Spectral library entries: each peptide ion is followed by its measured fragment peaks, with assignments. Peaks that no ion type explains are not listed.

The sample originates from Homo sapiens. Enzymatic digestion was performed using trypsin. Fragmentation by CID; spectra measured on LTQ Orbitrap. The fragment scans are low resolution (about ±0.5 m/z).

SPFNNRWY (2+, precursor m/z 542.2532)
752.37 = 100 y5
498.68 = 73 y7^2
638.29 = 57 y4
899.37 = 57 y6
753.42 = 40 y5 iso1
902.42 = 30 b7
716.42 = 29 b6
900.42 = 25 y6 iso1
314.16 = 23 b3-H2O
450.22 = 21 y6^2
699.37 = 17 b6-NH3
639.35 = 16 y4 iso1
903.49 = 16 b7 iso1
332.21 = 12 b3
885.38 = 12 b7-NH3
182.11 = 11 y1
717.40 = 10 b6 iso1
185.16 = 9 b2
368.15 = 8 y2
506.27 = 7 y3-H2O
700.37 = 6 b6-NH3 iso1
Match probability: 99%